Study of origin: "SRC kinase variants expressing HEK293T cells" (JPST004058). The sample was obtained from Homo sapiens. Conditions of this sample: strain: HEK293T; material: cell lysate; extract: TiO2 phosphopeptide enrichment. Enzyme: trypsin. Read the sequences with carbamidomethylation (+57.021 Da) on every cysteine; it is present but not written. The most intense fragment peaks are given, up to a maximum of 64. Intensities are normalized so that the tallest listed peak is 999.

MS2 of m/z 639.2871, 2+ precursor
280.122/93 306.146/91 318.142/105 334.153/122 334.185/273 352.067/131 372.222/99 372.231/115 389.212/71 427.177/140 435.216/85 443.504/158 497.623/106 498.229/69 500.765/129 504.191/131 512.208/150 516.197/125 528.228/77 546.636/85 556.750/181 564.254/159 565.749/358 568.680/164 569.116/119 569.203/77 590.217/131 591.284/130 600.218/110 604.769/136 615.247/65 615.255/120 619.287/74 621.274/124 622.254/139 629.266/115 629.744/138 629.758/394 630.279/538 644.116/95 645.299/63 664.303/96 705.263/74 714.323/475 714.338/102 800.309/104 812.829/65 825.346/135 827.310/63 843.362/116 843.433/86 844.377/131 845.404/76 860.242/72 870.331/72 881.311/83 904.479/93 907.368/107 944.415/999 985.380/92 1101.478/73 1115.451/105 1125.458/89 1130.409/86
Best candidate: FWTEVY(+79.97)PGAK, probability 99%
PTMs: phosphorylation on Y6; Formula: C59H81N12O18P; Bonds covered: 6 of 9; Protein: Ribosome biogenesis protein BMS1 homolog (BMS1, Q14692)
Peak labels:
944.415,y8
630.279,p-H2O(2+)
714.323,y6
565.749,y9(2+)
556.750,y9-H2O(2+)
564.254,b4
825.346,y7-H2O
334.153,b2
615.255,y5
843.362,y7
372.222,y4
985.380,b7-H2O
569.203,internal-EVY(+79.97)P
645.299,b5-H2O